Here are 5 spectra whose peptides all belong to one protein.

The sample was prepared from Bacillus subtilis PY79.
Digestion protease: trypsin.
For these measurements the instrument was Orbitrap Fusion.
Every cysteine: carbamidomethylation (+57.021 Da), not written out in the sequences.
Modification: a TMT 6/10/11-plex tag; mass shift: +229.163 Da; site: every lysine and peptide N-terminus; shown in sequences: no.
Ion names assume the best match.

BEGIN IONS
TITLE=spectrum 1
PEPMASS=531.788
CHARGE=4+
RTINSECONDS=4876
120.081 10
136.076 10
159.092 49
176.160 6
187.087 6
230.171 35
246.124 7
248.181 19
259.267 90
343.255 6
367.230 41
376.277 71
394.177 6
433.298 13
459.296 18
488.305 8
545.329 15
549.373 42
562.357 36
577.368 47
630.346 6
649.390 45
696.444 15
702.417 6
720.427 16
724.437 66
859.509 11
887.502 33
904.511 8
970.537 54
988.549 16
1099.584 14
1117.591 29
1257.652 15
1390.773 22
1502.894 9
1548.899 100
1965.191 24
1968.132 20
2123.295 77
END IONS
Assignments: 376.277 y1 | 562.357 y2 | 649.390 y3 | 720.427 y4 | 367.230 b1 | 577.368 b3 | 724.437 b4 | 887.502 b5 | 988.549 b6 | 1117.591 b7 | 545.329 y2-17 | 702.417 y4-18 | 970.537 b6-18 | 1099.584 b7-18 | 549.373 a3 | 696.444 a4 | 859.509 a5 | 120.081 Imm-F | 136.076 Imm-Y | 159.092 Imm-W | 230.171 whole tag
What it could be:
- HPLFYTEWTASWK - high

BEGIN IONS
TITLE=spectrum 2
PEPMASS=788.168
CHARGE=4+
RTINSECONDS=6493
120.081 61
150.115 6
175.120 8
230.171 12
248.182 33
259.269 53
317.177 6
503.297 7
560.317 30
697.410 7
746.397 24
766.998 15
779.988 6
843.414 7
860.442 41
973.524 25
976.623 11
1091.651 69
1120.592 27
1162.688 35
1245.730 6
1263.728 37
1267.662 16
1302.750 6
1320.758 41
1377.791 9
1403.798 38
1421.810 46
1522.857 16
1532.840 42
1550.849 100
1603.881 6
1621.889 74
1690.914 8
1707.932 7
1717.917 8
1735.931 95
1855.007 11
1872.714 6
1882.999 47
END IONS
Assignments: 175.120 y1 | 503.297 y5 | 560.317 y6 | 746.397 y7 | 860.442 y8 | 973.524 y9 | 1120.592 y10 | 1267.662 y11 | 976.623 b4 | 1091.651 b5 | 1162.688 b6 | 1263.728 b7 | 1320.758 b8 | 1421.810 b9 | 1550.849 b10 | 1621.889 b11 | 1735.931 b12 | 1882.999 b13 | 843.414 y8-17 | 1245.730 b7-18 | 1302.750 b8-18 | 1403.798 b9-18 | 1532.840 b10-18 | 1603.881 b11-18 | 1717.917 b12-18 | 1522.857 a10 | 1707.932 a12 | 1855.007 a13 | 120.081 Imm-F | 230.171 whole tag
What it could be:
- KFLEDATGTEANFFFINWGGAISR - high

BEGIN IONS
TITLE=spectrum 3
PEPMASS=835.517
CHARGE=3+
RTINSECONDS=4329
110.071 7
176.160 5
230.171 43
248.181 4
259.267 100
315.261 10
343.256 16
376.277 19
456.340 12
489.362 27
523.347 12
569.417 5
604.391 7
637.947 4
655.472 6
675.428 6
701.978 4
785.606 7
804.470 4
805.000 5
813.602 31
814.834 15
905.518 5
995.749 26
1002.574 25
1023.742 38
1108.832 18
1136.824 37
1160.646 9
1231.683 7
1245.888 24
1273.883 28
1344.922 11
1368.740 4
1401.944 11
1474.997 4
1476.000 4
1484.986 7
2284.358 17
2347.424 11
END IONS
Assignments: 376.277 y1 | 489.362 y2 | 604.391 y3 | 675.428 y4 | 804.470 y5 | 905.518 y6 | 1002.574 y7 | 1160.646 y9 | 1231.683 y10 | 1368.740 y11 | 343.256 b1 | 456.340 b2 | 813.602 b3 | 1023.742 b5 | 1136.824 b6 | 1273.883 b7 | 1344.922 b8 | 1401.944 b9 | 1484.986 b10-18 | 315.261 a1 | 785.606 a3 | 995.749 a5 | 1108.832 a6 | 1245.888 a7 | 110.071 Imm-H | 230.171 whole tag
What it could be:
- LLKPLLHAGTPTEADIK - high

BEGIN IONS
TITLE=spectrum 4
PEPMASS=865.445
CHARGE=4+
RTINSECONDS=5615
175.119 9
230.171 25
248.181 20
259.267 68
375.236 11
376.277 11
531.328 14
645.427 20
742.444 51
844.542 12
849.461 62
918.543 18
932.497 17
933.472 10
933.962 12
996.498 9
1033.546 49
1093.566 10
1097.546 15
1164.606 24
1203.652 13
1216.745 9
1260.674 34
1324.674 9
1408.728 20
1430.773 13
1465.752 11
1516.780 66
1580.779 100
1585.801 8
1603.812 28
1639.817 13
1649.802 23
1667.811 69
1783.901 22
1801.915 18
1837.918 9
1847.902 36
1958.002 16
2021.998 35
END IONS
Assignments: 175.119 y1 | 375.236 y3 | 531.328 y5 | 849.461 y9 | 996.498 y10 | 1097.546 y11 | 1324.674 y14 | 742.444 b5 | 1093.566 b8 | 1164.606 b9 | 1408.728 b11 | 1465.752 b12 | 1580.779 b13 | 1667.811 b14 | 2021.998 b18 | 932.497 y10-64 | 1033.546 y11-64 | 1203.652 y13-64 | 1260.674 y14-64 | 1430.773 y16-64 | 1516.780 b13-64 | 1603.812 b14-64 | 1649.802 b14-18 | 1801.915 b16-64 | 1847.902 b16-18 | 1958.002 b18-64 | 1639.817 a14 | 230.171 whole tag
What it could be:
- GLARDGFM[Oxidation]APFGDSPTVGIGGITM[Oxidation]GGGFGVLSR - fairly high

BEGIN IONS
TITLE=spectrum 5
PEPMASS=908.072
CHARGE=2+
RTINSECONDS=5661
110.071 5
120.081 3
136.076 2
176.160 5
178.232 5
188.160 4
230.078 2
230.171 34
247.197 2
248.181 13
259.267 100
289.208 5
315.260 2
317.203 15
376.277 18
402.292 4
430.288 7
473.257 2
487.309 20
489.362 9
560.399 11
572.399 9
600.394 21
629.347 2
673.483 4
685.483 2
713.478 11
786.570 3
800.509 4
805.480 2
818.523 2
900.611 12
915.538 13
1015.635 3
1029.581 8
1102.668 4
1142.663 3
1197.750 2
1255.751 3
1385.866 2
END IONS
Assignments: 376.277 y1 | 489.362 y2 | 560.399 y3 | 673.483 y4 | 786.570 y5 | 900.611 y6 | 1015.635 y7 | 1102.668 y8 | 1385.866 y11 | 317.203 b1 | 430.288 b2 | 487.309 b3 | 600.394 b4 | 713.478 b5 | 800.509 b6 | 915.538 b7 | 1029.581 b8 | 1142.663 b9 | 1255.751 b10 | 1197.750 y9-18 | 289.208 a1 | 402.292 a2 | 572.399 a4 | 685.483 a5 | 230.078 internal-DN | 230.171 whole tag
What it could be:
- SIGLISDNLLALK - high

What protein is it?
Uncharacterized FAD-linked oxidoreductase YvdP (yvdP, O06997).

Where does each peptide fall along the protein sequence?
GLARDGFMAPFGDSPTVGIGGITMGGGFGVLSR (112-144), SIGLISDNLLALK (145-157), LLKPLLHAGTPTEADIK (265-281), KFLEDATGTEANFFFINWGGAISR (327-350), HPLFYTEWTASWK (362-374).

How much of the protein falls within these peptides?
The sequence coverage is 100 of 447 residues, equal to 22%.